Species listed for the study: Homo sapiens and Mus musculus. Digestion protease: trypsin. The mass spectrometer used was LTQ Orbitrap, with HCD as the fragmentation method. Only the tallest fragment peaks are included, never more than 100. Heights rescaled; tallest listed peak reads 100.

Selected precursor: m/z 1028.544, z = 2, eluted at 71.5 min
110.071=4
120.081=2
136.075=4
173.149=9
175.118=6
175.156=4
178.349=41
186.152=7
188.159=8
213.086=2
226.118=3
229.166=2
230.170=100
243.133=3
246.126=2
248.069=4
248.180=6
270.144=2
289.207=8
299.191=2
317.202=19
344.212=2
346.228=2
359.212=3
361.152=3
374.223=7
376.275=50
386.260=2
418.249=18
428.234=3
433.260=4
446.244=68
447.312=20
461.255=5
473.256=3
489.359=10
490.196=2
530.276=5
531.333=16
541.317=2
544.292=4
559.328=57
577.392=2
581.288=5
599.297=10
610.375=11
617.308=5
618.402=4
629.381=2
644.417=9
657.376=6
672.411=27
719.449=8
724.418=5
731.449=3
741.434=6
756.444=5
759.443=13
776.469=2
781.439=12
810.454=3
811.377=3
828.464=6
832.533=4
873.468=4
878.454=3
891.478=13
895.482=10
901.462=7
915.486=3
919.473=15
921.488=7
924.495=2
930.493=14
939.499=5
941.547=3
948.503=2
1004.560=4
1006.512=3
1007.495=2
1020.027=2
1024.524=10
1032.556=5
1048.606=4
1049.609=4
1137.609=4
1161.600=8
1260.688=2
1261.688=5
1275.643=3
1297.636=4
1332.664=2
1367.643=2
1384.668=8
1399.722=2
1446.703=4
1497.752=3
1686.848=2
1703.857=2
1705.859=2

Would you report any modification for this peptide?
Yes, the peptide carries a TMT 6/10/11-plex tag on the N-terminus, carbamidomethylation on C6 and a TMT 6/10/11-plex tag on K14.

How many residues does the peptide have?
Its length is 14 residues.

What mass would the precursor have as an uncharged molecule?
(m/z − 1.00728) × 2 = 2055.073 Da.

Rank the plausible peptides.
[TMT6plex]-SELISC[Carbamidomethyl]IENGNYAK[TMT6plex]
Match confidence: high, 99%

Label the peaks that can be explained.
ion	m/z
Y immonium	136.075
cleaved tag	230.170
int(EL)	243.133
int(SC[Carbamidomethyl])	248.069
a1	289.207
b1	317.202
int(ISC[Carbamidomethyl])	361.152
y1	376.275
a2	418.249
b2-H2O	428.234
b2	446.244
y2	447.312
int(SC[Carbamidomethyl]IE)	490.196
a3	531.333
b3-H2O	541.317
b3	559.328
y3	610.375
a4	644.417
b4	672.411
y4	724.418
a5	731.449
b5-H2O	741.434
b5	759.443
y5	781.439
y6-NH3	878.454
a6	891.478
y6	895.482
b6-H2O	901.462
b6	919.473
a7	1004.560
y7-H2O	1006.512
y7-NH3	1007.495
prec-NH3²⁺	1020.027
y7	1024.524
b7	1032.556
y8	1137.609
b8	1161.600
b9	1275.643
y9	1297.636
b10	1332.664
y10-NH3	1367.643
y10	1384.668
b11	1446.703
y11	1497.752

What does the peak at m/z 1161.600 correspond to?
The peak at m/z 1161.600 comes from b8, that is, the first 8 residues (SELISCIE), charge 1+.

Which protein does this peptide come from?
Bromodomain-containing protein 1 (BRD1, O95696, Homo sapiens), residues 890 to 903 (not unique: other genes encoding it, 1).

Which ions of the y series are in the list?
y1, y2, y3, y4, y5, y6, y7, y8, y9, y10 and y11.

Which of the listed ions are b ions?
b1, b2, b3, b4, b5, b6, b7, b8, b9, b10 and b11.